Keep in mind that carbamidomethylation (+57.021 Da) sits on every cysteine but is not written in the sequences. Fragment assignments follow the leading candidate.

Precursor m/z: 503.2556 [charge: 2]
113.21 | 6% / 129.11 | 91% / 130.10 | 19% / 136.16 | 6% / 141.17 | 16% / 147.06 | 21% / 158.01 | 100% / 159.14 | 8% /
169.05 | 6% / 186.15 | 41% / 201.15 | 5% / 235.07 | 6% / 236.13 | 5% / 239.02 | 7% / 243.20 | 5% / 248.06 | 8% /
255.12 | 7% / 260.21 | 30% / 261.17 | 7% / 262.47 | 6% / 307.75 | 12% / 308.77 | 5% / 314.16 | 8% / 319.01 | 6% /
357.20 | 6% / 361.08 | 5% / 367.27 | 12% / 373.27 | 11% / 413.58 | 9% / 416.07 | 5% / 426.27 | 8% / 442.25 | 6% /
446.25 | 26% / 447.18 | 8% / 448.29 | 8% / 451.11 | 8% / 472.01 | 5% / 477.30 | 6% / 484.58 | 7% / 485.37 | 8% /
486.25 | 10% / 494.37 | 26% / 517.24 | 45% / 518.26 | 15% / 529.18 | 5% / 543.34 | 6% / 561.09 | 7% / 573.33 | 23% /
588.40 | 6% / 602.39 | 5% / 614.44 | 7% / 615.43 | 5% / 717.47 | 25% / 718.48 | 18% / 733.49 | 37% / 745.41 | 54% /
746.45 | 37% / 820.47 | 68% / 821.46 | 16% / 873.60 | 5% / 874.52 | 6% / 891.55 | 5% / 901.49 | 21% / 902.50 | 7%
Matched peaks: y1 +K (147.06), y2 +L (260.21), y3 +L (373.27), y5 +AE (573.33), y6 +C (733.49), y6++ (367.27), y7 +S (820.47), y8 +A (891.55), y8++ (446.25), b2 +NA (186.15), y1-H2O (129.11), y4-NH3 (485.37), y8-NH3 (874.52), b2-NH3 (169.05), b3-H2O (255.12), b4-NH3 (416.07), b5-H2O (486.25), a2 (158.01), parent-H2O++ (494.37), y7 13C (821.46)
Best candidate: NASCAELLK
Reliability: confident
Monoisotopic mass: 1004.4961 Da
Precursor error: +0.6 ppm
Share of listed intensity explained: 53%
Bonds covered: 7 of 8
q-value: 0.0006
Source protein: C4-dicarboxylate ABC transporter (dctP, A0A1S1P477)
Residues: 326-334
Taxon: Methylorubrum extorquens
Neutral mass: 1004.497 Da
Residues whose order the peaks leave open: A5-E6

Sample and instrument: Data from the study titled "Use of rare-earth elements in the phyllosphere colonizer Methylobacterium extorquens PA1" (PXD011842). Sample: Methylorubrum extorquens PA1. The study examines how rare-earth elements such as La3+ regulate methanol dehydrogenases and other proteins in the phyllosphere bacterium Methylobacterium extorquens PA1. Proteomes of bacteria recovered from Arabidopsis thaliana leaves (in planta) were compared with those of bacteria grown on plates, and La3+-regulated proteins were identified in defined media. Sample details: strain: PA1; material: bacterial cells; setting: in planta (Arabidopsis thaliana phyllosphere). Digest: trypsin. Instrument: Orbitrap Fusion, HCD. The fragment scans are low resolution (about ±0.5 m/z).